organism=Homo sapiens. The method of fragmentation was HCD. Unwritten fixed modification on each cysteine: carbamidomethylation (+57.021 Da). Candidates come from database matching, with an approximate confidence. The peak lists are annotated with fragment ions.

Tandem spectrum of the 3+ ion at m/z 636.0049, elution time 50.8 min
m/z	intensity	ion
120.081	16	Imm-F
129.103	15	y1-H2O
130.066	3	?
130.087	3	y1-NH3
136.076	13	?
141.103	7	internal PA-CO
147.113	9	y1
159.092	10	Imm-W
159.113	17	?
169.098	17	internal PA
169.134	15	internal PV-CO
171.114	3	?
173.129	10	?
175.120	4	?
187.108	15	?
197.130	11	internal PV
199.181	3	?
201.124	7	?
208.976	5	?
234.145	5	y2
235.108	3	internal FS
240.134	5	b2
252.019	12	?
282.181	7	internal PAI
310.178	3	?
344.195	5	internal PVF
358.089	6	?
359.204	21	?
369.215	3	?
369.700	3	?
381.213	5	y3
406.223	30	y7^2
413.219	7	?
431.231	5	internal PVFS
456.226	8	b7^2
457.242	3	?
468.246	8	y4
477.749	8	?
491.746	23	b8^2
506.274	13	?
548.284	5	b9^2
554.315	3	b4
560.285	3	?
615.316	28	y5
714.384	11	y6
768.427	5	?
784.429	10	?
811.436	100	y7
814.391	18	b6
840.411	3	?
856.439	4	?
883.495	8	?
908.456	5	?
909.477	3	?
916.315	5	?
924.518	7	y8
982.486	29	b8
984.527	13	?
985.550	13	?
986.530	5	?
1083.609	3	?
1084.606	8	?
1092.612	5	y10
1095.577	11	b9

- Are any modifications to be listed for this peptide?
  Yes, it bears carbamylation on the N-terminus.

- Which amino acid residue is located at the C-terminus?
  Residue: lysine (K).

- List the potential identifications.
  {"[Carbamyl]-VPKWMEPAIPVFSFSK": "99%"}

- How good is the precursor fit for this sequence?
  The m/z should be 636.0026 in theory, so the error is +3.7 ppm.

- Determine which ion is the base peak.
  The peak at m/z 811.436 belongs to y7, i.e. the last 7 residues (PVFSFSK), charge 1+.

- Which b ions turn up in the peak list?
  b2, b4, b6, b7, b8 and b9.